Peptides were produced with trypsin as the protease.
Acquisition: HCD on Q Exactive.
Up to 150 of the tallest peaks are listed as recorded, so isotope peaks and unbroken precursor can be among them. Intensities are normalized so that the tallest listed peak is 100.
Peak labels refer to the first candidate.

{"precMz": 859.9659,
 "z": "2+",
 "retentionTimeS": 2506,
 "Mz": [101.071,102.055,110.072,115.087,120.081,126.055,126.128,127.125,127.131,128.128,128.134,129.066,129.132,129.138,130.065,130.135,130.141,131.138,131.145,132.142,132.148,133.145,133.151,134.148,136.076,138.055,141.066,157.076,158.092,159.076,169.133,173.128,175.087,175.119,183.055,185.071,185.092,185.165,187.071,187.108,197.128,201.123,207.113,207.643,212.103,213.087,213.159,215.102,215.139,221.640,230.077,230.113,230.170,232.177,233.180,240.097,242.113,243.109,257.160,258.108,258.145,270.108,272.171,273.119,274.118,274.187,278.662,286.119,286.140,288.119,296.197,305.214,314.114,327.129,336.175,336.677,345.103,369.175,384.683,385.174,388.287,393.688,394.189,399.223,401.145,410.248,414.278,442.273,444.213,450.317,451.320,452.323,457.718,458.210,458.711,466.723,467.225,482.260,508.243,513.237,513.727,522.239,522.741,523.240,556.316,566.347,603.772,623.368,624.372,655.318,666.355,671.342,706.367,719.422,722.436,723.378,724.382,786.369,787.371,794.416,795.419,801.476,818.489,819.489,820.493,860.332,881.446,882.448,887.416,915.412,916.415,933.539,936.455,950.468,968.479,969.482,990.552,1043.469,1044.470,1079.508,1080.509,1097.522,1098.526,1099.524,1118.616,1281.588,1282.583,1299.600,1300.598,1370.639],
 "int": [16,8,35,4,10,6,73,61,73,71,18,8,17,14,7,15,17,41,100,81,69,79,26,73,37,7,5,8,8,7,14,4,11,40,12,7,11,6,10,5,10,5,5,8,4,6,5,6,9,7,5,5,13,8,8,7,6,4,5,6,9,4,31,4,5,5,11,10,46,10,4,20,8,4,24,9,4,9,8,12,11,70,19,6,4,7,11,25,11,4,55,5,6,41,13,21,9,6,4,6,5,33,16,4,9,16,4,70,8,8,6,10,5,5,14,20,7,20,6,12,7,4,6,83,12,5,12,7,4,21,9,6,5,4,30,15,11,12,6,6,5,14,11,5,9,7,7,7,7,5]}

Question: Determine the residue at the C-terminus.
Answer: K = lysine.

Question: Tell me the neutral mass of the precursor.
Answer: Using (m/z − 1.00728) × 2, the mass is 1717.917 Da.

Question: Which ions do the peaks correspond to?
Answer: {"126.128": "reporter", "127.125": "reporter", "127.131": "reporter", "128.128": "reporter", "128.134": "reporter", "129.132": "reporter", "129.138": "reporter", "130.135": "reporter", "130.141": "reporter", "131.138": "reporter", "131.145": "reporter", "132.142": "reporter", "132.148": "reporter", "133.145": "reporter", "133.151": "reporter", "134.148": "reporter", "159.076": "a2", "187.071": "b2", "212.103": "TGA-18 internal", "230.113": "TGA internal", "243.109": "AGN internal", "258.145": "a3", "286.140": "b3", "305.214": "whole tag", "369.175": "PVGD internal", "399.223": "b4", "451.320": "y1", "452.323": "y1 M+1", "482.260": "b5-18", "566.347": "y2", "623.368": "y3", "624.372": "y3 M+1", "722.436": "y4", "801.476": "y5-18", "819.489": "y5", "820.493": "y5 M+1", "933.539": "y6", "990.552": "y7", "1118.616": "y9"}

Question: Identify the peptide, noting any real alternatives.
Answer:
1. ADVLTTGAGNPVGDK(+304.21), very strong